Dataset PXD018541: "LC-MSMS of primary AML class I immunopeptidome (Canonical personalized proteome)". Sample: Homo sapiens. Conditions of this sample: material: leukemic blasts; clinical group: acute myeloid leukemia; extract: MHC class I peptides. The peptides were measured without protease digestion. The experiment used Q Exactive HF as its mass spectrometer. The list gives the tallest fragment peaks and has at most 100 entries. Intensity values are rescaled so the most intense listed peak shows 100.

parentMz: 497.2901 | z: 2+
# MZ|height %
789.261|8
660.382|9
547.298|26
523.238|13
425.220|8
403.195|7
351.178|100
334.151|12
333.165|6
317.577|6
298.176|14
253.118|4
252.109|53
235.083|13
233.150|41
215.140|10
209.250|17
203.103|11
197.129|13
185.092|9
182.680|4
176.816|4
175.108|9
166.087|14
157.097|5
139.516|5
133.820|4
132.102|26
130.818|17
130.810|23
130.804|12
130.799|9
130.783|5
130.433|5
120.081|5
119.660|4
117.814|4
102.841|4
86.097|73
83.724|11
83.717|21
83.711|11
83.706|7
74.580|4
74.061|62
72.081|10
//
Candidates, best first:
#1 NHVPVITTL: 99%
Modifications: none | Elemental formula: C45H76N12O13 | Mass error: +0.2 ppm | Intensity explained: 65% | Cleavages seen: 6 of 8 | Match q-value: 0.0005 | Protein match: Ankyrin repeat domain-containing protein 54 (ANKRD54, Q6NXT1) | Observed mass: 992.566 Da | Residues whose order the peaks leave open: N1-H2, P4-V5
What each peak is: 351.178 -> b3 | 86.097 -> imm L/I | 74.061 -> imm T | 252.109 -> b2 | 233.150 -> y2 | 132.102 -> y1 | 547.298 -> b5 | 235.083 -> b2-NH3 | 197.129 -> internal-VP | 334.151 -> b3-NH3 | 203.103 -> internal-TT | 215.140 -> y2-H2O | 72.081 -> imm V | 185.092 -> internal-TT-H2O | 660.382 -> b6 | 175.108 -> internal-TT-CO | 333.165 -> b3-H2O